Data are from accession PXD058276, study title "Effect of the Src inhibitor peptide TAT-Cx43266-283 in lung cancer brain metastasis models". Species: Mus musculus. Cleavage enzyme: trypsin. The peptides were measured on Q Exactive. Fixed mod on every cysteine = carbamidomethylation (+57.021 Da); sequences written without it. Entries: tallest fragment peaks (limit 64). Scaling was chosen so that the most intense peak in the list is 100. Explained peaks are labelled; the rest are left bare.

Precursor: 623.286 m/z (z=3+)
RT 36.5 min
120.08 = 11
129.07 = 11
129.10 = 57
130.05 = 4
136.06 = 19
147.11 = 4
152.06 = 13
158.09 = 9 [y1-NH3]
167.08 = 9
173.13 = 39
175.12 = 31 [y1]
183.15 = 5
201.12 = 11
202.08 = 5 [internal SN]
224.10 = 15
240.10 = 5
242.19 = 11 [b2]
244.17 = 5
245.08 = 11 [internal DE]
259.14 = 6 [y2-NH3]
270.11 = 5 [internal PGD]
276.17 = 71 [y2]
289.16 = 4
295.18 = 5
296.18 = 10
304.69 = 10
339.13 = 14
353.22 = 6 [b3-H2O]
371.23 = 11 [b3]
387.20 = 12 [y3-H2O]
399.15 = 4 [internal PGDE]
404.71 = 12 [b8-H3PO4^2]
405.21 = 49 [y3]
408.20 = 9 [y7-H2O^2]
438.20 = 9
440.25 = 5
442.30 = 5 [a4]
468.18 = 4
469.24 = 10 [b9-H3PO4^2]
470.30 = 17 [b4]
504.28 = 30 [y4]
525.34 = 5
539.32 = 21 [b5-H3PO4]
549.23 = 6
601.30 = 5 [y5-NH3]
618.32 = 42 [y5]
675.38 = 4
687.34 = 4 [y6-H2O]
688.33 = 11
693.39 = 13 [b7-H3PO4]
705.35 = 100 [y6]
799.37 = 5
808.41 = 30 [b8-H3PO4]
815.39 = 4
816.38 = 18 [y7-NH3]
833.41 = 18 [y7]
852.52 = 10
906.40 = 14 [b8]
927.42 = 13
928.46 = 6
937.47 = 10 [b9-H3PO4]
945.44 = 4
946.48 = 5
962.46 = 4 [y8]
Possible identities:
#1 KLEVS(ph)PGDEQSNVETR, high, 99%
Matched intensity: 63% | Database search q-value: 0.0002 | Taxon: Mus musculus | Observed mass: 1866.836 Da | Stretches of unproven order: K1-L2, S5-D8